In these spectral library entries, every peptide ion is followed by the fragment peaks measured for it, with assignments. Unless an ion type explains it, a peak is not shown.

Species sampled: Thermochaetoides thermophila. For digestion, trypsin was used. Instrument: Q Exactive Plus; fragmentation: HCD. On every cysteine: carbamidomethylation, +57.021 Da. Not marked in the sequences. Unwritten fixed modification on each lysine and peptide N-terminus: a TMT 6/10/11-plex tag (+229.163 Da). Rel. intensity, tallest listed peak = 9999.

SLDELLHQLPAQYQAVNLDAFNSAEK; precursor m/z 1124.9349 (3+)
[110.071, 2807] imm. H
[230.170, 2868] whole tag
[266.123, 966] int HQ
[297.154, 2605] int PAQ
[376.274, 2805] y1
[460.217, 912] int PAQY
[505.316, 1016] y2
[519.294, 4428] b7(2+)
[545.312, 2120] b3
[576.355, 1371] y3
[583.322, 9999] b8(2+)
[588.278, 1495] int PAQYQ
[639.865, 5995] b9(2+)
[659.314, 1084] int PAQYQA
[663.386, 2846] y4
[674.355, 2026] b4
[723.911, 1178] b11(2+)
[724.412, 1328] b11(2+) 13C
[777.427, 3540] y5
[787.438, 4619] b5
[869.471, 2441] b13(2+)
[900.523, 9491] b6
[924.497, 3093] y6
[933.497, 4218] b14(2+)
[960.504, 739] b15-NH3(2+)
[969.015, 3918] b15(2+)
[995.532, 4685] y7
[1018.552, 1065] b16(2+)
[1037.582, 4240] b7
[1075.571, 1544] b17(2+)
[1110.559, 4572] y8
[1119.265, 1015] p-NH3(3+)
[1137.648, 691] a8
[1165.639, 5058] b8
[1189.630, 817] b19(2+)
[1223.647, 2485] y9
[1278.723, 6367] b9
[1337.685, 4697] y10
[1436.759, 2248] y11
[1507.792, 1828] y12
Confidence in the match: 99%

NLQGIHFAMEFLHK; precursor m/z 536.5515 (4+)
[104.053, 1050] imm. M
[110.071, 8126] imm. H
[120.080, 3294] imm. F
[230.169, 3079] whole tag
[257.170, 8563] y2(2+)
[285.134, 878] int HF
[313.712, 832] y3(2+)
[344.212, 1101] b1
[376.274, 9534] y1
[387.247, 764] y4(2+)
[446.762, 4278] b6(2+)
[457.297, 837] b2
[463.582, 1314] y9(3+)
[513.333, 9999] y2
[520.297, 3123] b7(2+)
[552.806, 1905] y7(2+)
[555.815, 5654] b8(2+)
[585.353, 1383] b3
[621.335, 2540] b9(2+)
[626.341, 2341] y8(2+)
[626.417, 1775] y3
[642.375, 6718] b4
[685.856, 7358] b10(2+)
[694.867, 1905] y9(2+)
[727.466, 2468] a5
[755.459, 6760] b5
[759.391, 2345] b11(2+)
[773.487, 973] y4
[892.518, 828] b6
[1104.607, 773] y7
Confidence in the match: 99%

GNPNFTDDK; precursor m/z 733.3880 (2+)
[230.170, 9962] whole tag
[287.191, 1889] b1
[373.239, 2520] a2
[376.274, 9999] y1
[401.233, 7264] b2
[491.301, 4742] y2
[498.285, 746] b3
[584.336, 525] a4
[606.328, 896] y3
[612.327, 2071] b4
[707.376, 2682] y4
[724.377, 1852] p-H2O(2+)
[724.874, 5927] p-NH3(2+)
[731.403, 1104] a5
[759.394, 1848] b5
[854.443, 1902] y5
[860.451, 1035] b6
[968.486, 916] y6
[975.470, 3740] b7
[1065.540, 6770] y7
[1090.498, 5209] b8
[1179.583, 856] y8
Confidence in the match: 99%

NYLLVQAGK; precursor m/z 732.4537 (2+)
[230.170, 7516] whole tag
[316.217, 1095] a1
[344.212, 5273] b1
[376.274, 3792] y1
[433.296, 4395] y2
[479.280, 2645] a2
[504.333, 5327] y3
[507.275, 7096] b2
[592.365, 1283] a3
[614.381, 649] y4-H2O
[615.366, 1569] y4-NH3
[620.359, 9999] b3
[632.392, 8037] y4
[714.427, 356] y5-NH3
[723.445, 1468] p-H2O(2+)
[723.940, 5659] p-NH3(2+)
[804.520, 753] a5
[832.512, 6882] b5
[844.544, 7167] y6
[932.577, 482] a6
[957.628, 3743] y7
[960.570, 4132] b6
[1031.607, 2256] b7
[1088.636, 660] b8
[1120.690, 2851] y8
Confidence in the match: 99%

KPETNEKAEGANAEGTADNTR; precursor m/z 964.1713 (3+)
[175.118, 976] y1
[230.170, 3542] whole tag
[390.208, 5777] y3
[559.431, 1225] a1
[587.427, 5973] b1
[734.344, 2550] y7
[757.961, 956] b7(2+)
[793.476, 1878] b8(2+)
[813.524, 1070] b3
[857.996, 2714] b9(2+)
[867.433, 1555] y15(2+)
[867.932, 1835] y15(2+) 13C
[922.027, 1149] b11(2+)
[934.425, 916] y9
[958.170, 1408] p-H2O(3+)
[958.502, 6092] p-NH3(3+)
[979.046, 1413] b12(2+)
[1048.461, 852] y10
[1079.090, 1580] b14(2+)
[1079.589, 2355] b14(2+) 13C
[1144.040, 744] y20-NH3(2+)
[1152.546, 4778] y20(2+)
[1153.046, 9999] y20(2+) 13C
[1157.657, 1060] b6
[1176.522, 1882] y12
[1251.158, 3151] b18(2+)
[1251.654, 6822] b18(2+) 13C
[1305.555, 714] y13
[1376.599, 717] y14
Confidence in the match: 99%

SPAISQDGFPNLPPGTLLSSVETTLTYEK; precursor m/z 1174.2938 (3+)
[120.081, 1053] imm. F
[184.107, 489] int PN-CO
[212.102, 2734] int PN
[230.170, 1371] whole tag
[256.129, 593] int PGT
[317.201, 1044] b1
[325.186, 1979] int PNL
[353.181, 1152] int PPGT
[376.274, 2971] y1
[422.238, 444] int PNLP
[466.264, 910] int PPGTL
[485.292, 936] b3
[505.317, 2461] y2
[570.381, 445] a4
[579.349, 2031] int PPGTLL
[598.375, 3354] b4
[668.380, 3430] y3
[685.407, 805] b5
[769.428, 4680] y4
[813.464, 853] b6
[882.510, 2328] y5
[928.493, 2773] b7
[983.559, 1810] y6
[985.513, 2937] b8
[1024.062, 1874] y17-H2O(2+)
[1033.065, 9340] y17(2+)
[1084.605, 2593] y7
[1104.586, 2934] a9
[1114.573, 617] b9-H2O
[1132.580, 9999] b9
[1195.638, 727] y8-H2O
[1213.646, 3227] y8
[1312.713, 1001] y9
[1343.677, 3515] b11
[1399.754, 1733] y10
[1428.763, 1462] a12
[1456.759, 6664] b12
[1486.776, 2024] y11
[1599.877, 570] y12
Confidence in the match: 99%